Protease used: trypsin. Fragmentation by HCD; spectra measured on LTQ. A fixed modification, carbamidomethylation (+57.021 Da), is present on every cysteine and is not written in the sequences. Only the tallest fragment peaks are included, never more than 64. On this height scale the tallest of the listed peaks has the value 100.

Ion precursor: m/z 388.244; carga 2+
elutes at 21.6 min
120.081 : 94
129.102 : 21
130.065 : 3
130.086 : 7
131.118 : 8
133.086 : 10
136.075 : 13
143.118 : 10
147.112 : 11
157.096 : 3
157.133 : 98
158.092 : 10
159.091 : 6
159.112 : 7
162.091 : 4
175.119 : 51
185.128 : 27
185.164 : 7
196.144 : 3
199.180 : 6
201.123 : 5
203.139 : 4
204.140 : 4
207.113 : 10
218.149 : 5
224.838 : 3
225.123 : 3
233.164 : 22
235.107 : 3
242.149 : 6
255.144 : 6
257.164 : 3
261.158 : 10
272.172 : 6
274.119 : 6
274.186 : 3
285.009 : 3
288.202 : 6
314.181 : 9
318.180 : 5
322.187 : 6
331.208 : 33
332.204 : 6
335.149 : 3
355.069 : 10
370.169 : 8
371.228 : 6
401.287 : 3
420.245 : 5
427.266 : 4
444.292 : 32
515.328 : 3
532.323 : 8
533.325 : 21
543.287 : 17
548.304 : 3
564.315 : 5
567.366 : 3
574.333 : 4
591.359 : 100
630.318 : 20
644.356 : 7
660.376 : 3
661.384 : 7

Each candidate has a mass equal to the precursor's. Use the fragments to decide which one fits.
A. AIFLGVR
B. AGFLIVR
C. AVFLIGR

Select A (AIFLGVR). The number of matched b and y ions is 6 for A, 2 for B and 2 for C.

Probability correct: 95%
Assignments:
* 175.119 = y1 +R
* 274.186 = y2 +V
* 331.208 = y3 +G
* 444.292 = y4 +L
* 591.359 = y5 +F
* 185.128 = b2 +AI
* 158.092 = y1-NH3
* 574.333 = y5-NH3
* 427.266 = b4-H2O
* 157.133 = a2
* 129.102 = internal-GV-CO
* 157.096 = internal-GV
* 233.164 = internal-IF-CO
* 261.158 = internal-IF
* 318.180 = internal-FLG
* 120.081 = imm. F